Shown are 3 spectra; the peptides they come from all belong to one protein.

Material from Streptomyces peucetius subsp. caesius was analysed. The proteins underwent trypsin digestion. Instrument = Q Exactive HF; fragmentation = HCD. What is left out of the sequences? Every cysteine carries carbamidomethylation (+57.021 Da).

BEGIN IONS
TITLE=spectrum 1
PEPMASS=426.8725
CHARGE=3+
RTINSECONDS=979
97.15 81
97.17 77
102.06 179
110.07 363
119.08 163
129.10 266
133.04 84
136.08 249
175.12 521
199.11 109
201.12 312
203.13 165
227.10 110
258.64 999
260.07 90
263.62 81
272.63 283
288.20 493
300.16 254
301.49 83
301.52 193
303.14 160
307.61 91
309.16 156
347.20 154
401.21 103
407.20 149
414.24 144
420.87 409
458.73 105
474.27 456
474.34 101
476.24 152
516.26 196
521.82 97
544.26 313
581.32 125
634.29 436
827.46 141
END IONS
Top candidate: YRSHTCGELR
How sure: near certain
Alternatives: none in contention
Annotation: 175.12 is y1 | 288.20 is y2 | 474.27 is y4 | 634.29 is y5 | 420.87 is prec-H2O^3 | 110.07 is Imm-H | 544.26 is b4 | 272.63 is b4^2 | 300.16 is int GEL | 136.08 is Imm-Y | 102.06 is Imm-E | 303.14 is b2-NH3 | 407.20 is b3 | 133.04 is Imm-C(cam)

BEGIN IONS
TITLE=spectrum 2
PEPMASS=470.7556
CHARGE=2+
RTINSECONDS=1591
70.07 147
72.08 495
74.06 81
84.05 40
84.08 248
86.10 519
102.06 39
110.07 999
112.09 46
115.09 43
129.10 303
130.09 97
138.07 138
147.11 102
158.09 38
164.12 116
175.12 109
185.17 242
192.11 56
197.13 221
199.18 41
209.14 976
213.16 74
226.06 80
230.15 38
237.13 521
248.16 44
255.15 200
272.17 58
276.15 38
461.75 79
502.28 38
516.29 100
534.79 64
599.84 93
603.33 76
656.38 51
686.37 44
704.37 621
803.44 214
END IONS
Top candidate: HVTSPFPR
How sure: near certain
Alternatives: none in contention
Annotation: 110.07 is Imm-H | 209.14 is a2 | 704.37 is y6 | 237.13 is b2 | 72.08 is Imm-V | 803.44 is y7 | 255.15 is y2-NH3 | 70.07 is Imm-P | 175.12 is y1 | 516.29 is y4 | 74.06 is Imm-T | 461.75 is prec-H2O^2 | 603.33 is y5 | 272.17 is y2 | 112.09 is Imm-R-NH3 | 686.37 is y6-H2O | 158.09 is y1-NH3

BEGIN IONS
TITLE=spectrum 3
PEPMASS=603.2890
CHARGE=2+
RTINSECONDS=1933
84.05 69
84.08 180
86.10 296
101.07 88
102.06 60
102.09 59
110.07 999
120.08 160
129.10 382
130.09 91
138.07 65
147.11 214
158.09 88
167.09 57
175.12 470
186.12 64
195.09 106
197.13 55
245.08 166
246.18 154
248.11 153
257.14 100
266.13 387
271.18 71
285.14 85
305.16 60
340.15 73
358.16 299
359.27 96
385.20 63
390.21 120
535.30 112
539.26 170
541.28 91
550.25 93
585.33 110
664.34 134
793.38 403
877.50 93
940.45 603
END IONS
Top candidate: AGHFEENVFR
How sure: near certain
Alternatives: none in contention
Annotation: 110.07 is Imm-H | 940.45 is y7 | 175.12 is y1 | 793.38 is y6 | 266.13 is b3 | 539.26 is y8^2 | 120.08 is Imm-F | 248.11 is b3-H2O | 664.34 is y5 | 535.30 is y4 | 195.09 is int GH | 257.14 is int HF-CO | 101.07 is a2 | 158.09 is y1-NH3 | 285.14 is int HF | 84.05 is Imm-E-H2O | 102.06 is Imm-E | 305.16 is y2-NH3 | 167.09 is int GH-CO

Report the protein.
Aspartate--tRNA ligase (aspS, A0ABY6I8N6).

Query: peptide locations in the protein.
YRSHTCGELR (4-13), HVTSPFPR (269-276), AGHFEENVFR (414-423).

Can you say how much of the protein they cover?
5% (28 of 590 residues).